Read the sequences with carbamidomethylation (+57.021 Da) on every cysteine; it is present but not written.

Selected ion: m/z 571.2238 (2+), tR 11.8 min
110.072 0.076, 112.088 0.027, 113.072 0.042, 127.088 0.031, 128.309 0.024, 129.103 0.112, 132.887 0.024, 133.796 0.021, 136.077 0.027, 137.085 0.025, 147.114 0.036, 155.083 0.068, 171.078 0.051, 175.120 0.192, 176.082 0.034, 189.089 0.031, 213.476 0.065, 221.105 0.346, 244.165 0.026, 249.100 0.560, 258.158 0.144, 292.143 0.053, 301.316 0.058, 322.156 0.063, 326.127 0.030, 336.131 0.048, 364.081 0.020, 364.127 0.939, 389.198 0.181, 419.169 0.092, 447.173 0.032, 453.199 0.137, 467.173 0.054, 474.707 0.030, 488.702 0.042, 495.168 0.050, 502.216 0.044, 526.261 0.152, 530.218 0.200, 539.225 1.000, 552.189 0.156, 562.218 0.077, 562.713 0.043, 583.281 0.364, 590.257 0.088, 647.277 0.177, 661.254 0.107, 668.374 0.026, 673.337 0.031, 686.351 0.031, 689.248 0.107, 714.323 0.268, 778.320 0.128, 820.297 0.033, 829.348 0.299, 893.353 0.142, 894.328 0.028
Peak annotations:
- 175.120: y1 +R
- 322.156: y2 +M(ox)
- 453.199: y3 +M
- 590.257: y4 +H
- 647.277: y5 +G
- 778.320: y6 +M
- 893.353: y7 +D
- 447.173: y7^2
- 249.100: b2 +(pyro)-QH
- 364.127: b3 +D
- 495.168: b4 +M
- 552.189: b5 +G
- 689.248: b6 +H
- 820.297: b7 +M
- 258.158: y2-CH4SO
- 389.198: y3-CH4SO
- 526.261: y4-CH4SO
- 583.281: y5-CH4SO
- 714.323: y6-CH4SO
- 829.348: y7-CH4SO
- 221.105: a2
- 336.131: a3
- 467.173: a4
- 661.254: a6
- 539.225: precursor-CH4SO^2
- 562.218: precursor-H2O^2
- 562.713: precursor-NH3^2
- 326.127: MGH internal
- 110.072: immonium H
- 112.088: immonium R-NH3
Candidate: (pyro)-QHDMGHMM(ox)R
Match confidence: firm
Elemental formula: C44H68N16O14S3 | Precursor error: +5.9 ppm | Cleavages seen: 7 of 8 | Protein match: Fibronectin (FN1, P02751) | Protein's organism: Homo sapiens | Observed mass: 1140.433 Da | Order taken from the database: Q1-H2

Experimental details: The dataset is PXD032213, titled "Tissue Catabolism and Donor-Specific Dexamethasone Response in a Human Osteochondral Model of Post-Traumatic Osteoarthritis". Sample species: Homo sapiens. Experimental condition: material: explant culture medium; clinical group: normal (Collins grade 0-1); treatment: mechanical injury + TNF-alpha/IL-6/sIL-6R; dose: 60% strain impact; 25 ng/mL TNF-alpha + 50 ng/mL IL-6 + 250 ng/mL sIL-6R; time: pooled medium days 3-21; medium: low-glucose phenol red-free DMEM. The proteins were cleaved with trypsin. The instrument in this experiment was Q Exactive HF-X; ions were fragmented by HCD.